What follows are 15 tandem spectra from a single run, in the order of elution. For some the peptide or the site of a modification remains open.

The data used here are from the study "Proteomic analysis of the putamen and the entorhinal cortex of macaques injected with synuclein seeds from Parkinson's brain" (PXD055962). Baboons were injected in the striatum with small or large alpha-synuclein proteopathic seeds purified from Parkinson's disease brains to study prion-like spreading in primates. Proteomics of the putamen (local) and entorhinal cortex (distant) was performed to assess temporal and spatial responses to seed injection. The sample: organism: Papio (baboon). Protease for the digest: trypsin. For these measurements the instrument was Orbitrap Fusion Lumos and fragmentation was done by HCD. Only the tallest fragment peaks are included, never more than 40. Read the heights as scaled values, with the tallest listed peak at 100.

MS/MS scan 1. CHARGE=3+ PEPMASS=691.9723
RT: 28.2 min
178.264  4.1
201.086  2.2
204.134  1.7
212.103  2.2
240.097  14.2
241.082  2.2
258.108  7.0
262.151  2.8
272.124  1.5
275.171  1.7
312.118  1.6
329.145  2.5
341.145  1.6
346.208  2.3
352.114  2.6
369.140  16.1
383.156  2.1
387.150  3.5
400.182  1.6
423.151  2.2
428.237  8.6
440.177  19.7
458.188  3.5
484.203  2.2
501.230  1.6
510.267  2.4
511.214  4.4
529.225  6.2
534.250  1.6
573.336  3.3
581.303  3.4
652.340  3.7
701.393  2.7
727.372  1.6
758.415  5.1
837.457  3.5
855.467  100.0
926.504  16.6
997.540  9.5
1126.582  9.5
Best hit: EDAGIYHC[Carbamidomethyl]VATNAHGTDSR (confidence 60%)
Peak labels:
178.264  4.1 = unknown
201.086  2.2 = unknown
204.134  1.7 = unknown
212.103  2.2 = unknown
240.097  14.2 = unknown
241.082  2.2 = unknown
258.108  7.0 = unknown
262.151  2.8 = y2
272.124  1.5 = unknown
275.171  1.7 = unknown
312.118  1.6 = unknown
329.145  2.5 = unknown
341.145  1.6 = unknown
346.208  2.3 = unknown
352.114  2.6 = unknown
369.140  16.1 = unknown
383.156  2.1 = unknown
387.150  3.5 = unknown
400.182  1.6 = unknown
423.151  2.2 = unknown
428.237  8.6 = unknown
440.177  19.7 = unknown
458.188  3.5 = unknown
484.203  2.2 = unknown
501.230  1.6 = unknown
510.267  2.4 = unknown
511.214  4.4 = unknown
529.225  6.2 = unknown
534.250  1.6 = unknown
573.336  3.3 = unknown
581.303  3.4 = unknown
652.340  3.7 = unknown
701.393  2.7 = unknown
727.372  1.6 = unknown
758.415  5.1 = unknown
837.457  3.5 = unknown
855.467  100.0 = unknown
926.504  16.6 = unknown
997.540  9.5 = unknown
1126.582  9.5 = unknown

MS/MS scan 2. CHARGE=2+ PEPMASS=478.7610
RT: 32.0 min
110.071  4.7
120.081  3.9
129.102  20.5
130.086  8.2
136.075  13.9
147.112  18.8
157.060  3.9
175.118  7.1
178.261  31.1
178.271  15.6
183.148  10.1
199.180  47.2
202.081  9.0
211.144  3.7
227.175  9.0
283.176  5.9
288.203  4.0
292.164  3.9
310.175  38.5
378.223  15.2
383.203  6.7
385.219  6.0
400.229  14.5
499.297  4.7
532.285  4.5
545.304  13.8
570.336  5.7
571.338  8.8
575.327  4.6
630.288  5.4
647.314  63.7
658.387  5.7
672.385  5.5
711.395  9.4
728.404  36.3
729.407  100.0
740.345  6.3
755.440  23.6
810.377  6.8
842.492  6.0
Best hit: SNPIQEIR (confidence 90%)
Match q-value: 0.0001
Peak labels:
110.071  4.7 = unknown
120.081  3.9 = unknown
129.102  20.5 = unknown
130.086  8.2 = unknown
136.075  13.9 = unknown
147.112  18.8 = unknown
157.060  3.9 = unknown
175.118  7.1 = y1
178.261  31.1 = unknown
178.271  15.6 = unknown
183.148  10.1 = unknown
199.180  47.2 = unknown
202.081  9.0 = b2
211.144  3.7 = unknown
227.175  9.0 = unknown
283.176  5.9 = unknown
288.203  4.0 = y2
292.164  3.9 = unknown
310.175  38.5 = unknown
378.223  15.2 = y6++
383.203  6.7 = unknown
385.219  6.0 = unknown
400.229  14.5 = unknown
499.297  4.7 = unknown
532.285  4.5 = unknown
545.304  13.8 = y4
570.336  5.7 = unknown
571.338  8.8 = unknown
575.327  4.6 = unknown
630.288  5.4 = unknown
647.314  63.7 = unknown
658.387  5.7 = y5
672.385  5.5 = unknown
711.395  9.4 = unknown
728.404  36.3 = unknown
729.407  100.0 = unknown
740.345  6.3 = unknown
755.440  23.6 = y6
810.377  6.8 = unknown
842.492  6.0 = unknown
Apparently also in the isolation window: RLDFDYK (2+, m/z 478.74): 147.112 [y1] | 310.175 [y2] | 385.219 [b3] | 532.285 [b4] | 647.314 [b5] | 810.377 [b6]

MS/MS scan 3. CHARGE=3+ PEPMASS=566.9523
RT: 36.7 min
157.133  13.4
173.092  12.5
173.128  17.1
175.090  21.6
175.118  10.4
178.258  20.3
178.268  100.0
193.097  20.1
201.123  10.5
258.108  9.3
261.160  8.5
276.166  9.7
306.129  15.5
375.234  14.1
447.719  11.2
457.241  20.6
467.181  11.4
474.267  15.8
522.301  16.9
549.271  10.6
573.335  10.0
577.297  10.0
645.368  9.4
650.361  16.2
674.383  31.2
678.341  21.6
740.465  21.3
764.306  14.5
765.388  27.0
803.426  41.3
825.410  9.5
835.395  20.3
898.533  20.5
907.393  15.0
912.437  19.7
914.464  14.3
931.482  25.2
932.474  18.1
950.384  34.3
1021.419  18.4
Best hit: KVYEGGSNVDQFVTR (confidence 99%)
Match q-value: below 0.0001
Peak labels:
157.133  13.4 = unknown
173.092  12.5 = unknown
173.128  17.1 = unknown
175.090  21.6 = unknown
175.118  10.4 = y1
178.258  20.3 = unknown
178.268  100.0 = unknown
193.097  20.1 = unknown
201.123  10.5 = unknown
258.108  9.3 = unknown
261.160  8.5 = unknown
276.166  9.7 = y2
306.129  15.5 = unknown
375.234  14.1 = y3
447.719  11.2 = unknown
457.241  20.6 = unknown
467.181  11.4 = unknown
474.267  15.8 = unknown
522.301  16.9 = y4
549.271  10.6 = unknown
573.335  10.0 = unknown
577.297  10.0 = b5
645.368  9.4 = unknown
650.361  16.2 = y5
674.383  31.2 = unknown
678.341  21.6 = unknown
740.465  21.3 = unknown
764.306  14.5 = unknown
765.388  27.0 = y6
803.426  41.3 = unknown
825.410  9.5 = unknown
835.395  20.3 = b8
898.533  20.5 = unknown
907.393  15.0 = unknown
912.437  19.7 = unknown
914.464  14.3 = unknown
931.482  25.2 = unknown
932.474  18.1 = unknown
950.384  34.3 = unknown
1021.419  18.4 = unknown
Apparently also in the isolation window: AMQETVDALR (2+, m/z 567.29): 474.267 [y4] | 573.335 [y5] | 674.383 [y6] | 803.426 [y7] | 931.482 [y8]

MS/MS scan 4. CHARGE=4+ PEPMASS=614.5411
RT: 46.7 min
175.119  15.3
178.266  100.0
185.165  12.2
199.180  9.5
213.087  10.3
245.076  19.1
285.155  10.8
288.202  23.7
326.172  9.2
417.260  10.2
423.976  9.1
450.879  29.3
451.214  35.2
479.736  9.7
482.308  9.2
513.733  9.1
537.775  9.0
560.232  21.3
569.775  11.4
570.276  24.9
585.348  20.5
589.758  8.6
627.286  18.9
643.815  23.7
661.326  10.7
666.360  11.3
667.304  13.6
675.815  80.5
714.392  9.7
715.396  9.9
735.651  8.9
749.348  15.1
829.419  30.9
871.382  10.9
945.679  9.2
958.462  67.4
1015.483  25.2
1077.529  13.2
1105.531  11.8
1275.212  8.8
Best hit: LRFPAEDEFPDLSAHNNHM[Oxidation]AK (confidence 90%)
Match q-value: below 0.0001
Peak labels:
175.119  15.3 = unknown
178.266  100.0 = unknown
185.165  12.2 = unknown
199.180  9.5 = unknown
213.087  10.3 = internal PD
245.076  19.1 = internal ED
285.155  10.8 = unknown
288.202  23.7 = unknown
326.172  9.2 = internal PDL
417.260  10.2 = b3
423.976  9.1 = unknown
450.879  29.3 = y12+++
451.214  35.2 = y12+++ isotope
479.736  9.7 = b8++
482.308  9.2 = unknown
513.733  9.1 = unknown
537.775  9.0 = y10-CH4SO++
560.232  21.3 = unknown
569.775  11.4 = y10++
570.276  24.9 = unknown
585.348  20.5 = b5
589.758  8.6 = unknown
627.286  18.9 = y11++
643.815  23.7 = y12-CH4SO++
661.326  10.7 = unknown
666.360  11.3 = unknown
667.304  13.6 = y12-NH3++
675.815  80.5 = y12++
714.392  9.7 = b6
715.396  9.9 = unknown
735.651  8.9 = unknown
749.348  15.1 = y13++
829.419  30.9 = b7
871.382  10.9 = y15++
945.679  9.2 = unknown
958.462  67.4 = b8
1015.483  25.2 = unknown
1077.529  13.2 = a9
1105.531  11.8 = b9
1275.212  8.8 = unknown

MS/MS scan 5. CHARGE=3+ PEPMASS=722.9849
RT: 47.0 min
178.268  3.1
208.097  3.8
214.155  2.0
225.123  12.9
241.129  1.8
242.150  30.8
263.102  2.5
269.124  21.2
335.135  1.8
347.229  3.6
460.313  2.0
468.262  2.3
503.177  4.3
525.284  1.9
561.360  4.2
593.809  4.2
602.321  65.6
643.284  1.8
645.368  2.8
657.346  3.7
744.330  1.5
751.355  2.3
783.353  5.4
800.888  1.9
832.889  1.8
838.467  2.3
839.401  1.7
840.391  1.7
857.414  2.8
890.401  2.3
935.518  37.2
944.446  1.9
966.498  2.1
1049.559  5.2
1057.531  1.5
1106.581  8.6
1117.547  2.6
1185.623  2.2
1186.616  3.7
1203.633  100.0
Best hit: [Gln->pyro-Glu]-QEFDVM[Oxidation]EDHAGTYGLGDRK (confidence 90%)
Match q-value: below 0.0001
Peak labels:
178.268  3.1 = unknown
208.097  3.8 = unknown
214.155  2.0 = unknown
225.123  12.9 = unknown
241.129  1.8 = unknown
242.150  30.8 = unknown
263.102  2.5 = unknown
269.124  21.2 = unknown
335.135  1.8 = unknown
347.229  3.6 = unknown
460.313  2.0 = unknown
468.262  2.3 = unknown
503.177  4.3 = b4
525.284  1.9 = unknown
561.360  4.2 = unknown
593.809  4.2 = unknown
602.321  65.6 = unknown
643.284  1.8 = unknown
645.368  2.8 = y6
657.346  3.7 = unknown
744.330  1.5 = unknown
751.355  2.3 = y14-CH4SO++
783.353  5.4 = y14++
800.888  1.9 = y15-CH4SO++
832.889  1.8 = y15++
838.467  2.3 = unknown
839.401  1.7 = unknown
840.391  1.7 = unknown
857.414  2.8 = unknown
890.401  2.3 = y16++
935.518  37.2 = unknown
944.446  1.9 = unknown
966.498  2.1 = y9
1049.559  5.2 = unknown
1057.531  1.5 = unknown
1106.581  8.6 = unknown
1117.547  2.6 = unknown
1185.623  2.2 = unknown
1186.616  3.7 = unknown
1203.633  100.0 = unknown

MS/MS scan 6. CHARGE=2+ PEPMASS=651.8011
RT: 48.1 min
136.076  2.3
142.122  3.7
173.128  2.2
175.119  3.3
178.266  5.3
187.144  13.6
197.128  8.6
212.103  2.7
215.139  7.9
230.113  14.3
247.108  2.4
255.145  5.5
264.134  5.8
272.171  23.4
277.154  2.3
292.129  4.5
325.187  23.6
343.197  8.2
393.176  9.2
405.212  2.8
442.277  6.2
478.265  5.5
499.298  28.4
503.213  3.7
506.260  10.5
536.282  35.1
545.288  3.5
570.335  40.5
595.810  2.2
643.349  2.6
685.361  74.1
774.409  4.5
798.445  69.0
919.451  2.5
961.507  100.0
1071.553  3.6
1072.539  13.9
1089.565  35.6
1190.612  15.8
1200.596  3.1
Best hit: SLFDQAESSYR (confidence 55%) / MSFHPGRGC[Carbamidomethyl]PR as its M+1 isotope (confidence 5%)
The evidence is split between these peptides.
Peak labels for the leading candidate:
136.076  2.3 = imm(Y)
142.122  3.7 = unknown
173.128  2.2 = a2
175.119  3.3 = y1
178.266  5.3 = unknown
187.144  13.6 = unknown
197.128  8.6 = unknown
212.103  2.7 = unknown
215.139  7.9 = unknown
230.113  14.3 = unknown
247.108  2.4 = unknown
255.145  5.5 = unknown
264.134  5.8 = unknown
272.171  23.4 = unknown
277.154  2.3 = unknown
292.129  4.5 = unknown
325.187  23.6 = unknown
343.197  8.2 = unknown
393.176  9.2 = unknown
405.212  2.8 = unknown
442.277  6.2 = unknown
478.265  5.5 = unknown
499.298  28.4 = unknown
503.213  3.7 = unknown
506.260  10.5 = unknown
536.282  35.1 = unknown
545.288  3.5 = unknown
570.335  40.5 = unknown
595.810  2.2 = unknown
643.349  2.6 = unknown
685.361  74.1 = unknown
774.409  4.5 = unknown
798.445  69.0 = unknown
919.451  2.5 = unknown
961.507  100.0 = unknown
1071.553  3.6 = unknown
1072.539  13.9 = unknown
1089.565  35.6 = unknown
1190.612  15.8 = unknown
1200.596  3.1 = unknown
Apparently also in the isolation window: ITQYLDAGGIPR (2+, m/z 652.35): 215.139 [b2] | 272.171 [y2] | 343.197 [b3] | 442.277 [y4] | 499.298 [y5] | 506.260 [b4] | 570.335 [y6] | 685.361 [y7] | 798.445 [y8] | 919.451 [b9] | 961.507 [y9] | 1089.565 [y10] | 1190.612 [y11]

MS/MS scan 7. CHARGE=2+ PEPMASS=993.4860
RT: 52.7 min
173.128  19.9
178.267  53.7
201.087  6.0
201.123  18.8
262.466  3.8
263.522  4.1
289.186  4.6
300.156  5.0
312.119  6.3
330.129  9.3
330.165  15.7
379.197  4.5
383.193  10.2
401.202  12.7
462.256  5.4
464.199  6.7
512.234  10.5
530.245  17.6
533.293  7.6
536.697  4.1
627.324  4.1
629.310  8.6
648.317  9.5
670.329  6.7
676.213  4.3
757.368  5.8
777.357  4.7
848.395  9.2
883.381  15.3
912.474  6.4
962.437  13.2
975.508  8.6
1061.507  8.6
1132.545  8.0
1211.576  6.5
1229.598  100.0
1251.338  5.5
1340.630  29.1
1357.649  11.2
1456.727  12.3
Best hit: SLEAEVQPAVNAEDADLSK (confidence 99%)
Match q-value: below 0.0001
Peak labels:
173.128  19.9 = a2
178.267  53.7 = unknown
201.087  6.0 = internal EA
201.123  18.8 = b2
262.466  3.8 = unknown
263.522  4.1 = unknown
289.186  4.6 = unknown
300.156  5.0 = internal AEV
312.119  6.3 = internal EAE-H2O
330.129  9.3 = internal EAE
330.165  15.7 = b3
379.197  4.5 = unknown
383.193  10.2 = b4-H2O
401.202  12.7 = b4
462.256  5.4 = y4
464.199  6.7 = unknown
512.234  10.5 = b5-H2O
530.245  17.6 = b5
533.293  7.6 = y5
536.697  4.1 = unknown
627.324  4.1 = unknown
629.310  8.6 = b6
648.317  9.5 = y6
670.329  6.7 = y13-H2O++
676.213  4.3 = unknown
757.368  5.8 = b7
777.357  4.7 = y7
848.395  9.2 = y8
883.381  15.3 = unknown
912.474  6.4 = unknown
962.437  13.2 = y9
975.508  8.6 = unknown
1061.507  8.6 = y10
1132.545  8.0 = y11
1211.576  6.5 = y12-H2O
1229.598  100.0 = y12
1251.338  5.5 = unknown
1340.630  29.1 = y13-NH3
1357.649  11.2 = y13
1456.727  12.3 = y14

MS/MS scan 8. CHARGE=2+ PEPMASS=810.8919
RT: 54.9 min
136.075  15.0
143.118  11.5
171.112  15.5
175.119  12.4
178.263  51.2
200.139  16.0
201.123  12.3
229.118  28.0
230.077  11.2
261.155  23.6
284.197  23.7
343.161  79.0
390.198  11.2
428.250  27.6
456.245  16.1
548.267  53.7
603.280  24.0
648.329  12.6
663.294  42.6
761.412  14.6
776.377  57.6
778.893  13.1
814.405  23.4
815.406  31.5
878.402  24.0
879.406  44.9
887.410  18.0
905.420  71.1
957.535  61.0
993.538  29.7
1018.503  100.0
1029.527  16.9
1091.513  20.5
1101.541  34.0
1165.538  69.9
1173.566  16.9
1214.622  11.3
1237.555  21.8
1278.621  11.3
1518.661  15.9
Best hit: LDNLM[Oxidation]LELDGTENK (confidence 99%)
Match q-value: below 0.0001
Peak labels:
136.075  15.0 = unknown
143.118  11.5 = unknown
171.112  15.5 = unknown
175.119  12.4 = unknown
178.263  51.2 = unknown
200.139  16.0 = unknown
201.123  12.3 = a2
229.118  28.0 = b2
230.077  11.2 = internal DN
261.155  23.6 = y2
284.197  23.7 = unknown
343.161  79.0 = b3
390.198  11.2 = y3
428.250  27.6 = a4
456.245  16.1 = b4
548.267  53.7 = y5
603.280  24.0 = b5
648.329  12.6 = unknown
663.294  42.6 = y6
761.412  14.6 = unknown
776.377  57.6 = y7
778.893  13.1 = p-CH4SO++
814.405  23.4 = unknown
815.406  31.5 = unknown
878.402  24.0 = unknown
879.406  44.9 = unknown
887.410  18.0 = y8-H2O
905.420  71.1 = y8
957.535  61.0 = unknown
993.538  29.7 = unknown
1018.503  100.0 = y9
1029.527  16.9 = unknown
1091.513  20.5 = unknown
1101.541  34.0 = y10-CH4SO
1165.538  69.9 = y10
1173.566  16.9 = unknown
1214.622  11.3 = y11-CH4SO
1237.555  21.8 = unknown
1278.621  11.3 = y11
1518.661  15.9 = unknown

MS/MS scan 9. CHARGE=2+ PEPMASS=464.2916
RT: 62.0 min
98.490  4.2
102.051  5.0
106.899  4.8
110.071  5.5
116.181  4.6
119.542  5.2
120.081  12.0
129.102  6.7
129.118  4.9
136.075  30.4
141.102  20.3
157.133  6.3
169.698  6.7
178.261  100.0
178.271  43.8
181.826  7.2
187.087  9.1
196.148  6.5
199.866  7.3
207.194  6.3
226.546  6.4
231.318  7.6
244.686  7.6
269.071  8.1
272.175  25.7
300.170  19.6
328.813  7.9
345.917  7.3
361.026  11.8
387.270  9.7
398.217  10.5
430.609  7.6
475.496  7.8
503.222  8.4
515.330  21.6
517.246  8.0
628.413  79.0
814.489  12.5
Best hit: WLLNLIR (confidence 85%)
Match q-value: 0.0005
Peak labels:
98.490  4.2 = unknown
102.051  5.0 = unknown
106.899  4.8 = unknown
110.071  5.5 = unknown
116.181  4.6 = unknown
119.542  5.2 = unknown
120.081  12.0 = unknown
129.102  6.7 = unknown
129.118  4.9 = unknown
136.075  30.4 = unknown
141.102  20.3 = unknown
157.133  6.3 = unknown
169.698  6.7 = unknown
178.261  100.0 = unknown
178.271  43.8 = unknown
181.826  7.2 = unknown
187.087  9.1 = unknown
196.148  6.5 = unknown
199.866  7.3 = unknown
207.194  6.3 = unknown
226.546  6.4 = unknown
231.318  7.6 = unknown
244.686  7.6 = unknown
269.071  8.1 = unknown
272.175  25.7 = a2
300.170  19.6 = b2
328.813  7.9 = unknown
345.917  7.3 = unknown
361.026  11.8 = unknown
387.270  9.7 = unknown
398.217  10.5 = unknown
430.609  7.6 = unknown
475.496  7.8 = unknown
503.222  8.4 = unknown
515.330  21.6 = y4
517.246  8.0 = unknown
628.413  79.0 = y5
814.489  12.5 = unknown

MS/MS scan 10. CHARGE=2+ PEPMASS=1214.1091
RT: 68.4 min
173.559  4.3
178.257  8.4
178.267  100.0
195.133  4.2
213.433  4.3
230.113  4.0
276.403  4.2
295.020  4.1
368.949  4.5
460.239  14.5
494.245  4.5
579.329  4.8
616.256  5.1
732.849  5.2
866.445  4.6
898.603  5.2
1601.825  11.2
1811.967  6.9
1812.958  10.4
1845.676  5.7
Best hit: EGATGAEPLPLETSTESLALPESK (confidence 60%)
Peak labels:
173.559  4.3 = unknown
178.257  8.4 = unknown
178.267  100.0 = unknown
195.133  4.2 = unknown
213.433  4.3 = unknown
230.113  4.0 = a3
276.403  4.2 = unknown
295.020  4.1 = unknown
368.949  4.5 = unknown
460.239  14.5 = y4
494.245  4.5 = unknown
579.329  4.8 = unknown
616.256  5.1 = b7
732.849  5.2 = unknown
866.445  4.6 = unknown
898.603  5.2 = unknown
1601.825  11.2 = y15
1811.967  6.9 = y17
1812.958  10.4 = y17 isotope
1845.676  5.7 = unknown

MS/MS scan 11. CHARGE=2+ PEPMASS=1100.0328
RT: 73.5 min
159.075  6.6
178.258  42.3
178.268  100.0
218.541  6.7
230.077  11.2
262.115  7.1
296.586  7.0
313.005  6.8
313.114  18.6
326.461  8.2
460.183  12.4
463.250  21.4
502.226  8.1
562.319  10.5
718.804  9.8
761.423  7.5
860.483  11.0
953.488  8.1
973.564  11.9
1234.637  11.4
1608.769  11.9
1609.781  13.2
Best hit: NDTFLGSTEC[Carbamidomethyl]TLGQIVSQTK (confidence 90%)
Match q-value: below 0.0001
Peak labels:
159.075  6.6 = unknown
178.258  42.3 = unknown
178.268  100.0 = unknown
218.541  6.7 = unknown
230.077  11.2 = b2
262.115  7.1 = unknown
296.586  7.0 = unknown
313.005  6.8 = unknown
313.114  18.6 = b3-H2O
326.461  8.2 = unknown
460.183  12.4 = b4-H2O
463.250  21.4 = y4
502.226  8.1 = unknown
562.319  10.5 = y5
718.804  9.8 = unknown
761.423  7.5 = unknown
860.483  11.0 = y8
953.488  8.1 = unknown
973.564  11.9 = y9
1234.637  11.4 = y11
1608.769  11.9 = unknown
1609.781  13.2 = unknown

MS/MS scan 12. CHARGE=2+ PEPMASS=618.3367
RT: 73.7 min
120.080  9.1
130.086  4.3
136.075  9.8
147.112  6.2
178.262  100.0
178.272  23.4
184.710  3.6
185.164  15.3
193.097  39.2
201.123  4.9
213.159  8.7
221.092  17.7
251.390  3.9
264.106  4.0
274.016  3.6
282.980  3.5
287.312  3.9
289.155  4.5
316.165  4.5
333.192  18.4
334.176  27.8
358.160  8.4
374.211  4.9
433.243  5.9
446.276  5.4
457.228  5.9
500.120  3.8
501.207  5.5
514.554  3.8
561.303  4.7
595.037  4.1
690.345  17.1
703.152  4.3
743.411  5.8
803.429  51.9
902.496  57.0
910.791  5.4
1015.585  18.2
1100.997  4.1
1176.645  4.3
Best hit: GYIVIEDLWK (confidence 99%)
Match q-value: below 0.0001
Peak labels:
120.080  9.1 = unknown
130.086  4.3 = y1-NH3
136.075  9.8 = imm(Y)
147.112  6.2 = y1
178.262  100.0 = unknown
178.272  23.4 = unknown
184.710  3.6 = unknown
185.164  15.3 = internal IV-CO
193.097  39.2 = a2
201.123  4.9 = unknown
213.159  8.7 = internal IV
221.092  17.7 = b2
251.390  3.9 = unknown
264.106  4.0 = unknown
274.016  3.6 = unknown
282.980  3.5 = unknown
287.312  3.9 = unknown
289.155  4.5 = unknown
316.165  4.5 = b3-H2O
333.192  18.4 = y2
334.176  27.8 = b3
358.160  8.4 = internal IED
374.211  4.9 = unknown
433.243  5.9 = b4
446.276  5.4 = y3
457.228  5.9 = internal VIED
500.120  3.8 = unknown
501.207  5.5 = unknown
514.554  3.8 = unknown
561.303  4.7 = y4
595.037  4.1 = unknown
690.345  17.1 = y5
703.152  4.3 = unknown
743.411  5.8 = unknown
803.429  51.9 = y6
902.496  57.0 = y7
910.791  5.4 = unknown
1015.585  18.2 = y8
1100.997  4.1 = unknown
1176.645  4.3 = unknown

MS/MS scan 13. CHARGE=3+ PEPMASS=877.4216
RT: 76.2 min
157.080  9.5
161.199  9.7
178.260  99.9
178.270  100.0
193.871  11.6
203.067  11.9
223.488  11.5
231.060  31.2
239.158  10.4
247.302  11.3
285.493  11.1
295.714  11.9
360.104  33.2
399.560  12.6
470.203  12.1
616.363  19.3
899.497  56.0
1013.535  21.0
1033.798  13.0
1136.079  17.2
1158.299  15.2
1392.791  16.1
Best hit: DDEASYVAWGHSTVVNPWGEVLAK (confidence 60%)
Peak labels:
157.080  9.5 = unknown
161.199  9.7 = unknown
178.260  99.9 = unknown
178.270  100.0 = unknown
193.871  11.6 = unknown
203.067  11.9 = a2
223.488  11.5 = unknown
231.060  31.2 = b2
239.158  10.4 = unknown
247.302  11.3 = unknown
285.493  11.1 = unknown
295.714  11.9 = unknown
360.104  33.2 = b3
399.560  12.6 = unknown
470.203  12.1 = internal PWGE
616.363  19.3 = y6
899.497  56.0 = y8
1013.535  21.0 = y9
1033.798  13.0 = unknown
1136.079  17.2 = y21++
1158.299  15.2 = unknown
1392.791  16.1 = unknown

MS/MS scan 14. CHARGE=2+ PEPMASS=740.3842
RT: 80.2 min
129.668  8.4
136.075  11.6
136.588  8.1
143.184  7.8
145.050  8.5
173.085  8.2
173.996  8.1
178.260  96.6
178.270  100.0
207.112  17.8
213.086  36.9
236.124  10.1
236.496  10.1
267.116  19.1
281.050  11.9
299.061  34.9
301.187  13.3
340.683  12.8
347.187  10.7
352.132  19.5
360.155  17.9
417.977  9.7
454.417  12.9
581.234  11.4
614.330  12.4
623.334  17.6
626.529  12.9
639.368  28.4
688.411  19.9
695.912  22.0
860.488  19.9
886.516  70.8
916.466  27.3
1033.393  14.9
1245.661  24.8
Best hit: SFPDFPTPGVLFR (confidence 90%)
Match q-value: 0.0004
Peak labels:
129.668  8.4 = unknown
136.075  11.6 = unknown
136.588  8.1 = unknown
143.184  7.8 = unknown
145.050  8.5 = unknown
173.085  8.2 = unknown
173.996  8.1 = unknown
178.260  96.6 = unknown
178.270  100.0 = unknown
207.112  17.8 = a2
213.086  36.9 = unknown
236.124  10.1 = unknown
236.496  10.1 = unknown
267.116  19.1 = unknown
281.050  11.9 = unknown
299.061  34.9 = unknown
301.187  13.3 = unknown
340.683  12.8 = unknown
347.187  10.7 = unknown
352.132  19.5 = unknown
360.155  17.9 = internal FPD
417.977  9.7 = unknown
454.417  12.9 = unknown
581.234  11.4 = unknown
614.330  12.4 = y11-H2O++
623.334  17.6 = y11++
626.529  12.9 = unknown
639.368  28.4 = unknown
688.411  19.9 = y6
695.912  22.0 = unknown
860.488  19.9 = unknown
886.516  70.8 = y8
916.466  27.3 = unknown
1033.393  14.9 = unknown
1245.661  24.8 = y11

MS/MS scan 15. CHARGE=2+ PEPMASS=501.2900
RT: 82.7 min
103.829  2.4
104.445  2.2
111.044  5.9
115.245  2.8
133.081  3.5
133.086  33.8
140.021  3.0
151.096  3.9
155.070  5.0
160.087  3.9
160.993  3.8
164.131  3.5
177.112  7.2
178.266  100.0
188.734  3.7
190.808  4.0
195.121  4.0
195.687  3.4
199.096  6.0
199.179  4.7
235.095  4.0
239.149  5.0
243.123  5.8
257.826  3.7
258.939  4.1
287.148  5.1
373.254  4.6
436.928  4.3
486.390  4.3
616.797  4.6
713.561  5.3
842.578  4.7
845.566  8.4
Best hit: EEITRVVR (confidence 30%) / EELTRVVR (confidence 30%)
Mass alone cannot separate the I and L versions.
Peak labels for the leading candidate:
103.829  2.4 = unknown
104.445  2.2 = unknown
111.044  5.9 = unknown
115.245  2.8 = unknown
133.081  3.5 = unknown
133.086  33.8 = unknown
140.021  3.0 = unknown
151.096  3.9 = unknown
155.070  5.0 = unknown
160.087  3.9 = unknown
160.993  3.8 = unknown
164.131  3.5 = unknown
177.112  7.2 = unknown
178.266  100.0 = unknown
188.734  3.7 = unknown
190.808  4.0 = unknown
195.121  4.0 = unknown
195.687  3.4 = unknown
199.096  6.0 = unknown
199.179  4.7 = unknown
235.095  4.0 = unknown
239.149  5.0 = unknown
243.123  5.8 = unknown
257.826  3.7 = unknown
258.939  4.1 = unknown
287.148  5.1 = unknown
373.254  4.6 = y3
436.928  4.3 = unknown
486.390  4.3 = unknown
616.797  4.6 = unknown
713.561  5.3 = unknown
842.578  4.7 = unknown
845.566  8.4 = unknown